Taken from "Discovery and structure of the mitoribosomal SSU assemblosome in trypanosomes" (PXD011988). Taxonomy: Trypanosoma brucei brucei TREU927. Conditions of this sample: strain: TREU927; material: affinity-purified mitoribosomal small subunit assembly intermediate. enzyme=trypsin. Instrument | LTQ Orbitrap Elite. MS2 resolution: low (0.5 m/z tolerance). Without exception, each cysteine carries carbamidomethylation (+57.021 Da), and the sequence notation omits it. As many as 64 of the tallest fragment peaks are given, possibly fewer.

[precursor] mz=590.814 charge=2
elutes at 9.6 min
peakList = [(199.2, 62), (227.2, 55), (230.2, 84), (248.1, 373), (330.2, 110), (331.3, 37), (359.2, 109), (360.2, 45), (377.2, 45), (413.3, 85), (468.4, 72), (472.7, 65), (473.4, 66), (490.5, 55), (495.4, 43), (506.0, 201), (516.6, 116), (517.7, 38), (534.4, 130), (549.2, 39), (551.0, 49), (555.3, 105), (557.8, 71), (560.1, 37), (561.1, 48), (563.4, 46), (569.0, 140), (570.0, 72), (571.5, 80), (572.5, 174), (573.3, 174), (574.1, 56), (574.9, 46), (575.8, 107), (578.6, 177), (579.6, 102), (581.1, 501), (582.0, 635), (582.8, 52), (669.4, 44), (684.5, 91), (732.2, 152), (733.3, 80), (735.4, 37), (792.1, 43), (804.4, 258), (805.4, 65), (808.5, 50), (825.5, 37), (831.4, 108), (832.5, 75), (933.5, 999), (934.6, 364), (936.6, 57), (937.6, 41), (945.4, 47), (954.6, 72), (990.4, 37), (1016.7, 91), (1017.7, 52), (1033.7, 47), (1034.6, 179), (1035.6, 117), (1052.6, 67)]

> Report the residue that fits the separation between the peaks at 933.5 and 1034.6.
For a gap of 101.1, the match is threonine (T), with residue mass 101.0.

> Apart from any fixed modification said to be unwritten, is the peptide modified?
Negative.

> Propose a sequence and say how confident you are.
{"LLERYEETK": "99%"}

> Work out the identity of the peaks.
248.1: y2 +TK
377.2: y3 +E
669.4: y5 +YE
825.5: y6 +R
413.3: y6++
954.6: y7 +E
534.4: y8++ +L
227.2: b2 +LL
804.4: b6
933.5: b7 +E
1034.6: b8 +T
230.2: y2-H2O
359.2: y3-H2O
936.6: y7-H2O
495.4: b4-NH3
199.2: a2
582.0: parent-H2O++
805.4: b6 iso1
934.6: b7 iso1
937.6: y7-H2O iso1
1035.6: b8 iso1

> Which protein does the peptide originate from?
Uncharacterized protein (Tb05.30F7.370, Q57VF6), residues 348 to 356.

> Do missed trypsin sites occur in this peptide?
1: after R4.

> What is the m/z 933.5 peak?
m/z 933.5 corresponds to b7, i.e. the first 7 residues (LLERYEE), charge 1+.

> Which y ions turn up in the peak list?
y2, y3, y5, y6, y7 and y8.